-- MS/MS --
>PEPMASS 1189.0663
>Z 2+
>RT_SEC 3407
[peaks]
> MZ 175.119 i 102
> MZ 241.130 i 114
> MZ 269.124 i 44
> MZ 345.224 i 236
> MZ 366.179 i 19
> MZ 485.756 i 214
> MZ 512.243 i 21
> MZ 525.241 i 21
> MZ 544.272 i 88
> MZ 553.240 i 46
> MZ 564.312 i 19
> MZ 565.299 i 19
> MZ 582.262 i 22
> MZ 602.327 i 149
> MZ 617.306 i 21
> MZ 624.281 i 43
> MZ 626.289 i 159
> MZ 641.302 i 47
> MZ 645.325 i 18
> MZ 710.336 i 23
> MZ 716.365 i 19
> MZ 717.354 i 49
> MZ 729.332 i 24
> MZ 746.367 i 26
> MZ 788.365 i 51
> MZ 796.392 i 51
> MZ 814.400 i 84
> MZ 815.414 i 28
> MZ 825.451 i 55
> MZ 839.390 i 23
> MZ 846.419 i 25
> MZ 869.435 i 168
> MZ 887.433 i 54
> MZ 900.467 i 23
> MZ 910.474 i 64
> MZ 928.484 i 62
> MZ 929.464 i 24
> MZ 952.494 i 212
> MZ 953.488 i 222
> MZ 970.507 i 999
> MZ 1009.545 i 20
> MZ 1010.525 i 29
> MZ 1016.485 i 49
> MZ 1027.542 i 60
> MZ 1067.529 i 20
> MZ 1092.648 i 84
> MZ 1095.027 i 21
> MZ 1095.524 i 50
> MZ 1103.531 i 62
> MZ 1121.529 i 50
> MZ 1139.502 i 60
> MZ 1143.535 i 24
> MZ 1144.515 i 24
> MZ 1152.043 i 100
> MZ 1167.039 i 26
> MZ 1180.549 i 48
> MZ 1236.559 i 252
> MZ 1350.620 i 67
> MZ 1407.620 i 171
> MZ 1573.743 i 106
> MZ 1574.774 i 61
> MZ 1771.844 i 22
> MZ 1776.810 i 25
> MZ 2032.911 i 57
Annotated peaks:
175.12,y_1 +R
345.22,y_3 +AV
602.33,y_6 +AAD
717.35,y_7 +D
970.51,y_9 +PR
1103.53,y_20++
269.12,b_2 +[+57.0215]-NP
366.18,b_3 +P
641.30,b_6 +GFA
788.37,b_7 +F
887.43,b_8 +V
1016.49,b_9 +E
1407.62,b_12 +FED
2032.91,b_18
952.49,y_9-H2O
953.49,y_9-NH3
1067.53,y_10-H2O
1095.03,y_20-NH3++
553.24,b_5-NH3
624.28,b_6-NH3
869.44,b_8-H2O
241.13,a_2
1180.55,precursor-NH3++
617.31,PPGFAF internal
626.29,PRDAAD internal
1095.52,y_20-NH3++ isotope
Rank 1: [+57.0215]-NPPGFAFVEFEDPRDAADAVR - 80%
Neutral mass: 2376.118 Da

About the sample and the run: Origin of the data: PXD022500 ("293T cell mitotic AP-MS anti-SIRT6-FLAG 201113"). The sample material stems from Homo sapiens. Experimental condition: strain: HEK293T; material: cells; treatment: paclitaxel (mitotic arrest); time: mitosis; medium: DMEM with 10% fetal bovine serum; extract: anti-FLAG immunoprecipitation, in-gel digest. Digestion protease: trypsin. Fragmentation was carried out by HCD, with Q Exactive HF as the instrument.